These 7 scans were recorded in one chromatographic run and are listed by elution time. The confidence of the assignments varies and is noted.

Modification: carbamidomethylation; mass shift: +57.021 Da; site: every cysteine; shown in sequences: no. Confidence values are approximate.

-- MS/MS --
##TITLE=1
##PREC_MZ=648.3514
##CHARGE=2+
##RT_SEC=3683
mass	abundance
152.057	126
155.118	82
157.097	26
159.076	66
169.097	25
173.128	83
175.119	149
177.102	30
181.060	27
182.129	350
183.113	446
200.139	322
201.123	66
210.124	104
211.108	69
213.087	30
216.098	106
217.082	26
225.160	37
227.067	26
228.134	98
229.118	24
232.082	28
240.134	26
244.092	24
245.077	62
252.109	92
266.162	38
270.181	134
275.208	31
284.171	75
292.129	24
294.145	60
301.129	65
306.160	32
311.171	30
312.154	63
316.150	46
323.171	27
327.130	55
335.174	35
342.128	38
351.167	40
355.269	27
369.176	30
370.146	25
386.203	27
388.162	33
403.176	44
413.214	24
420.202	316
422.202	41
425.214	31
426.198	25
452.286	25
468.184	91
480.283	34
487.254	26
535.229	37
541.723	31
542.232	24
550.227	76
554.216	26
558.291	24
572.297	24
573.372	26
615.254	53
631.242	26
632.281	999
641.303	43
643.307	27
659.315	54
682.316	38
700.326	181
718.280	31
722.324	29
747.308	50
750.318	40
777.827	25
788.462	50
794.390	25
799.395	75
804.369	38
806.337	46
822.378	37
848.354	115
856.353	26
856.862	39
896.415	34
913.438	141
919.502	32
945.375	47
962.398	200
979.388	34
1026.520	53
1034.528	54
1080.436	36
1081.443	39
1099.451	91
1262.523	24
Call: VGLLNVGTEEHK
Assignment confidence: 0.90
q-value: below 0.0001
Protein match: Phosphate acyltransferase (plsX, Q5LQJ6)
Protein positions: 191-202
Measured neutral mass: 1294.688 Da
Identified fragments: 157.10 is b2; 266.16 is y2-H2O; 270.18 is b3; 284.17 is y2; 413.21 is y3; 480.28 is b5-NH3; 643.31 is y5; 682.32 is y6-H2O; 700.33 is y6; 799.40 is y7; 896.42 is y8-NH3; 913.44 is y8; 1026.52 is y9
Likely also present: QVTGGFSYHNTDPDNMR, 3+, precursor 646.95. Ions: 175.12 is y1; 228.13 is b2; 306.16 is y2; 386.20 is b4; 420.20 is y3; 535.23 is y4; 632.28 is y5; 747.31 is y6; 848.35 is y7; 962.40 is y8; 1099.45 is y9; 1262.52 is y10

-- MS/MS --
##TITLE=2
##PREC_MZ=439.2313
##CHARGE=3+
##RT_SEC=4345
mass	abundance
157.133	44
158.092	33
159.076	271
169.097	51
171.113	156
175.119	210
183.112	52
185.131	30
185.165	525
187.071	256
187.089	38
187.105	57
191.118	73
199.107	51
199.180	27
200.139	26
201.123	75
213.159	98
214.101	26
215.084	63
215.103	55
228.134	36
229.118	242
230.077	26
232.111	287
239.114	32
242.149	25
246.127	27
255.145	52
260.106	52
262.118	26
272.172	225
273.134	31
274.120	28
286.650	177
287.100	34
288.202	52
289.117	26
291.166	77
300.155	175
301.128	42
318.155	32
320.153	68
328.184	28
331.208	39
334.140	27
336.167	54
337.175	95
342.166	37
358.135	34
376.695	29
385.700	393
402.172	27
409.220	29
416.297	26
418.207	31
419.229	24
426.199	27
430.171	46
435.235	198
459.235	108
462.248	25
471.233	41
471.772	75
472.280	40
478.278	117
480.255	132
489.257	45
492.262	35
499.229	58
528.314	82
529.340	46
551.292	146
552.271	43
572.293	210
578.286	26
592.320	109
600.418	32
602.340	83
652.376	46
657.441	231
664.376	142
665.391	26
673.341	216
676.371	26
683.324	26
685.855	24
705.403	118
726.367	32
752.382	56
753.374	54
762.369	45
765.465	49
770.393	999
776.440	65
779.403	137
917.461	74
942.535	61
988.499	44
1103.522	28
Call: VLDAFPTHYPR
Assignment confidence: 0.99
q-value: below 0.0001
Protein match: DNA gyrase subunit B (gyrB, Q5LWU8)
Protein positions: 600-610
Measured neutral mass: 1314.672 Da
Identified fragments: 158.09 is y1-NH3; 159.08 is internal DA-CO; 171.11 is internal PT-CO; 175.12 is y1; 185.17 is a2; 187.07 is internal DA; 199.11 is internal PT; 201.12 is internal LD-CO; 213.16 is b2; 229.12 is internal LD; 239.11 is internal TH; 255.15 is y2-NH3; 272.17 is y2; 273.13 is internal HY-CO; 286.65 is y4(2+); 300.16 is internal LDA; 301.13 is internal HY; 318.16 is internal PTH-H2O; 328.18 is b3; 334.14 is internal DAF; 336.17 is internal PTH; 337.18 is y5(2+); 376.70 is y6-H2O(2+); 385.70 is y6(2+); 418.21 is y3-NH3; 435.24 is y3; 459.24 is y7(2+); 499.23 is internal PTHY; 552.27 is y9(2+); 572.29 is y4; 673.34 is y5; 752.38 is y6-H2O; 753.37 is y6-NH3; 770.39 is y6; 917.46 is y7; 988.50 is y8; 1103.52 is y9

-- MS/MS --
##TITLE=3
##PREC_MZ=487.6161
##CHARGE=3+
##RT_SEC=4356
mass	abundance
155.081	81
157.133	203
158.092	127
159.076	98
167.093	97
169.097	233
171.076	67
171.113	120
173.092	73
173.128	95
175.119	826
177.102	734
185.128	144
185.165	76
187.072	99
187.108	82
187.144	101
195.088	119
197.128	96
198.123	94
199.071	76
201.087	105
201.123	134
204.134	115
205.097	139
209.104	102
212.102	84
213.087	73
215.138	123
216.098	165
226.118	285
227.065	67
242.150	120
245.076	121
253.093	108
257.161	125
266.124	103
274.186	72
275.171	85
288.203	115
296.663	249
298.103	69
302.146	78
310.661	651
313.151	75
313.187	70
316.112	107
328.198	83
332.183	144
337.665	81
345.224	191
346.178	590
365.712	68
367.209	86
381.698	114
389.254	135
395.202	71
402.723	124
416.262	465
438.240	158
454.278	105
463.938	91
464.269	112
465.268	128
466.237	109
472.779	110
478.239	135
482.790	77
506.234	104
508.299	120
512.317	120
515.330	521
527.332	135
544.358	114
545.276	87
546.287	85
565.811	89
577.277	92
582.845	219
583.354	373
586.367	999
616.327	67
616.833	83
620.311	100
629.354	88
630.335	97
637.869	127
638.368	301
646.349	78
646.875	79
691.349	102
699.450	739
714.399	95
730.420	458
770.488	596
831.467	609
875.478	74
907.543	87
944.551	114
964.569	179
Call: APQSLGHALAVAAVR
Assignment confidence: 0.99
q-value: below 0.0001
Protein match: Hydrolase, NUDIX family (SPO2759, Q5LPU0)
Protein positions: 76-90
Measured neutral mass: 1459.826 Da
Identified fragments: 157.13 is internal AL-CO; 158.09 is y1-NH3; 167.09 is internal GH-CO; 169.10 is b2; 171.11 is internal LG; 173.13 is internal SL-CO; 175.12 is y1; 185.13 is internal AL; 195.09 is internal GH; 198.12 is internal PQ-CO; 201.12 is internal SL; 209.10 is internal HA; 216.10 is internal QS; 226.12 is internal PQ; 242.15 is internal AVA; 257.16 is y2-NH3; 266.12 is internal GHA; 274.19 is y2; 313.15 is internal PQS; 313.19 is internal AVAA; 328.20 is y3-NH3; 337.67 is b7-NH3(2+); 345.22 is y3; 346.18 is b7(2+); 381.70 is b8(2+); 395.20 is internal SLGH; 416.26 is y4; 438.24 is b9(2+); 454.28 is y9(2+); 463.94 is y14(3+); 464.27 is y14(3+) isotope; 482.79 is y10(2+); 515.33 is y5; 582.85 is y12(2+); 586.37 is y6; 620.31 is internal PQSLGH; 637.87 is y13-H2O(2+); 638.37 is y13-NH3(2+); 646.88 is y13(2+); 691.35 is b7; 699.45 is y7; 770.49 is y8; 875.48 is b9; 907.54 is y9; 964.57 is y10

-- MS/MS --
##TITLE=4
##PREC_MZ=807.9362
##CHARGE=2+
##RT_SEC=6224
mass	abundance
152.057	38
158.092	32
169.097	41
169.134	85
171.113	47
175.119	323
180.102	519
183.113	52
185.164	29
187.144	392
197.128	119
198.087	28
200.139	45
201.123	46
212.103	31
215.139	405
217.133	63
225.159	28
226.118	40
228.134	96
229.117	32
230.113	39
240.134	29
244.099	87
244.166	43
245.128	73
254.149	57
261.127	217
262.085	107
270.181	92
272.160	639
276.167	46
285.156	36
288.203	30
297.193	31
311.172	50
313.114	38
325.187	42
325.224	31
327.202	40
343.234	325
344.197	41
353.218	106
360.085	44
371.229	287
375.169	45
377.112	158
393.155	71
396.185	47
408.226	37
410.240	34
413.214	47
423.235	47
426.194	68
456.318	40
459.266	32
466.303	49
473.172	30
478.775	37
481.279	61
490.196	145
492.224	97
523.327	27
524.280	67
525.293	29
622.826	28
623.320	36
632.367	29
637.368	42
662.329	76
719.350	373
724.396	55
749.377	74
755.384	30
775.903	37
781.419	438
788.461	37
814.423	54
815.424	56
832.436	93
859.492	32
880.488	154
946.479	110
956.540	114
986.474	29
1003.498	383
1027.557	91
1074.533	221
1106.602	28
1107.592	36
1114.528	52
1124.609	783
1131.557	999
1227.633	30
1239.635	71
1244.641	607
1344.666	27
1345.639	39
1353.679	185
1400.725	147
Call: VPVTCAVSPGYIVPR
Assignment confidence: 0.45
Measured neutral mass: 1613.858 Da
Identified fragments: 158.09 is y1-NH3; 169.13 is a2; 175.12 is y1; 197.13 is b2; 814.42 is b8; 815.42 is b8 isotope; 1131.56 is b11; 1244.64 is b12; 1400.73 is y13-H2O
Likely also present: IM[+15.9949]NDPFVGSLTFTR, 2+, precursor 807.40. Ions: 261.13 is b2; 276.17 is y2; 375.17 is b3; 423.24 is y3; 490.20 is b4; 637.37 is y5; 781.42 is y7; 880.49 is y8; 1027.56 is y9; 1124.61 is y10; 1239.64 is y11; 1353.68 is y12

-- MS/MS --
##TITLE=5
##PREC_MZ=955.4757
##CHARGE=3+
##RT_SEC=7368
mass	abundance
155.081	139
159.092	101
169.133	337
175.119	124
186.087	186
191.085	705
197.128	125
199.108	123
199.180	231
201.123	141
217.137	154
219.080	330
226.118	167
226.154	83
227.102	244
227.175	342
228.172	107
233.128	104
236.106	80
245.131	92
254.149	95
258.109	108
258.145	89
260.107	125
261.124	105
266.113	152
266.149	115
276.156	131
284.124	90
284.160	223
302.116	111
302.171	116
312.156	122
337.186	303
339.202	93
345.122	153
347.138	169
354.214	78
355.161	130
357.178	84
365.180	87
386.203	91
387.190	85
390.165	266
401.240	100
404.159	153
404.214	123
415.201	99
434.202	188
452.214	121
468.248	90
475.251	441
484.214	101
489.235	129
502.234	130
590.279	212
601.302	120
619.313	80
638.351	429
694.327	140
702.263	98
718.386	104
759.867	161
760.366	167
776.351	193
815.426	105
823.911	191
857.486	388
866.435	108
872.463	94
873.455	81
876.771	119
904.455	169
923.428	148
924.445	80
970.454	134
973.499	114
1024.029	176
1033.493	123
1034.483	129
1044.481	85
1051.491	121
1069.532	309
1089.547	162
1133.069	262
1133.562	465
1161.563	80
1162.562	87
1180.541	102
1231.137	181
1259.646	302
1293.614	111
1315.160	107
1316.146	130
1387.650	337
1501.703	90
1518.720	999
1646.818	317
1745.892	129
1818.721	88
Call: SMQGPVSMTSLVKPQLEQFWDAQEK
Assignment confidence: 0.90
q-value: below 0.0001
Protein match: Phasin domain-containing protein (SPO0412, Q5LWD0)
Protein positions: 26-50
Measured neutral mass: 2863.405 Da
Identified fragments: 159.09 is immonium W; 191.09 is a2; 219.08 is b2; 254.15 is internal GPV; 258.15 is y2-H2O; 266.15 is internal PVS-H2O; 276.16 is y2; 284.16 is internal PVS; 302.17 is internal TSL; 339.20 is internal PQL; 347.14 is b3; 354.21 is internal KPQ; 386.20 is y3-H2O; 387.19 is y3-NH3; 401.24 is internal TSLV; 404.16 is b4; 404.21 is y3; 415.20 is internal PVSM; 468.25 is internal PQLE; 475.25 is y4; 590.28 is y5; 759.87 is y12(2+); 760.37 is y12(2+) isotope; 776.35 is y6; 823.91 is y13(2+); 873.46 is y14(2+); 923.43 is y7; 973.50 is y16(2+); 1024.03 is y17(2+); 1051.49 is y8; 1089.55 is y18(2+); 1133.07 is y19(2+); 1133.56 is y19(2+) isotope; 1180.54 is y9; 1231.14 is y21(2+); 1259.65 is y22(2+); 1293.61 is y10; 1315.16 is y23-NH3(2+); 1501.70 is y12-NH3; 1518.72 is y12; 1646.82 is y13; 1745.89 is y14

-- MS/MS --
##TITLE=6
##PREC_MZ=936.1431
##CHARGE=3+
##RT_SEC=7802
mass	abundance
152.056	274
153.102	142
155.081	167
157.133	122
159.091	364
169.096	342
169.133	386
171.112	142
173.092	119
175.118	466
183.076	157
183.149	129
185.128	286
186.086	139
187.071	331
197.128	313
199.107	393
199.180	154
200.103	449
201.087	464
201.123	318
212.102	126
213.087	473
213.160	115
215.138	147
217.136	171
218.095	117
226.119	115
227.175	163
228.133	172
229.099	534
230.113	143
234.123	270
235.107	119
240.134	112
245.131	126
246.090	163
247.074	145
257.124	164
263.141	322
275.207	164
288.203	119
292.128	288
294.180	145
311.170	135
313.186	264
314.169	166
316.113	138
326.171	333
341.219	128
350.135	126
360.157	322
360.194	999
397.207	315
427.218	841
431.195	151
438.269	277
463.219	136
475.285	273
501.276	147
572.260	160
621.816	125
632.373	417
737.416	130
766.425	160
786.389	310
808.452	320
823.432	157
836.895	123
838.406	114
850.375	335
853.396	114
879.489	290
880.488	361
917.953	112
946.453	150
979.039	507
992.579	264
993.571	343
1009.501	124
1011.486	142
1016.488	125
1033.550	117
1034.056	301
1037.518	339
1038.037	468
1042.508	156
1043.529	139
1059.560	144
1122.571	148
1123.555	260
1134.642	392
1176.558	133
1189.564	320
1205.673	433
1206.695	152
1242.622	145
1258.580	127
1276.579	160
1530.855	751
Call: LMDAYQQPTLDPDIAAALAAYVAEKK
Assignment confidence: 0.90
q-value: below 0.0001
Protein match: Methyltransferase (SPO2108, Q5LRL7)
Protein positions: 481-506
Measured neutral mass: 2805.407 Da
Identified fragments: 217.14 is a2; 245.13 is b2; 275.21 is y2; 326.17 is internal LDP; 350.14 is internal DAY; 360.16 is b3; 397.21 is internal PDIA; 427.22 is internal PTLD; 431.20 is b4; 463.22 is internal YVAE; 475.29 is y4; 737.42 is y6; 808.45 is y7; 823.43 is y16(2+); 850.38 is b7; 879.49 is y8; 979.04 is y19(2+); 992.58 is y9; 1034.06 is y20-H2O(2+); 1134.64 is y11; 1205.67 is y12; 1258.58 is b11-H2O; 1276.58 is b11; 1530.86 is y15

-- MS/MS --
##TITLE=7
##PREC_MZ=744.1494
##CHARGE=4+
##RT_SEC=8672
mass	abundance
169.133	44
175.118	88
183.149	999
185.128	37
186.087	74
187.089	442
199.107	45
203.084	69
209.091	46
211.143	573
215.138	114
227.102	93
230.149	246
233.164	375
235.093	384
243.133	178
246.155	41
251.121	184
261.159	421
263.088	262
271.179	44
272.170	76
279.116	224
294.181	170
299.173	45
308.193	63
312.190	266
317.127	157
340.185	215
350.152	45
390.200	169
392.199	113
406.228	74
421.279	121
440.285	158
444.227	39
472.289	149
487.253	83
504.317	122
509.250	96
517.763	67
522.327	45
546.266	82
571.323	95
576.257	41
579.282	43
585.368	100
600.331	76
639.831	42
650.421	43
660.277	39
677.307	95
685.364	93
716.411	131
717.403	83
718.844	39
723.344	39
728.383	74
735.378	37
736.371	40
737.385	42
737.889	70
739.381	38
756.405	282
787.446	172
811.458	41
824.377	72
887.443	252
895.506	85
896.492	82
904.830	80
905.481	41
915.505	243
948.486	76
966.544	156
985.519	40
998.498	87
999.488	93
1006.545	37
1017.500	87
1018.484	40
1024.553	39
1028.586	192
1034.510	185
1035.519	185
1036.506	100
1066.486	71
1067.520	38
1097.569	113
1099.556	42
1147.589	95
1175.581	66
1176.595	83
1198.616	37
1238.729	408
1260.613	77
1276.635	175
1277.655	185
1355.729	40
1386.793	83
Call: MMVDTQVRPSDVTKFPIIQAMLTVPR
Assignment confidence: 0.90
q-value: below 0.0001
Protein match: Protein-L-isoaspartate O-methyltransferase (pcm-1, Q5LU20)
Protein positions: 10-35
Measured neutral mass: 2972.568 Da
Identified fragments: 175.12 is y1; 235.09 is a2; 263.09 is b2; 272.17 is y2; 472.29 is y4; 579.28 is b15(3+); 585.37 is y5; 716.41 is y6; 787.45 is y7; 915.51 is y8; 1028.59 is y9; 1238.73 is y11

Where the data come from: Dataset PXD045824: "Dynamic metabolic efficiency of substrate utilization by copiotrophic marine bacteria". Species listed for the study: Alteromonas macleodii and Ruegeria pomeroyi DSS-3. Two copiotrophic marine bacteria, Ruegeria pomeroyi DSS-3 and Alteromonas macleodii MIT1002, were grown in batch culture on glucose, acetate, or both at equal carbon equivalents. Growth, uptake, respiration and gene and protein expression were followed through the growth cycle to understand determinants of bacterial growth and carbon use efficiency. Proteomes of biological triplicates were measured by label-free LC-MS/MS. Conditions of this sample: strain: DSS-3; material: cells; medium: glucose + acetate. Cleavage enzyme: trypsin. MS instrument: Orbitrap Fusion.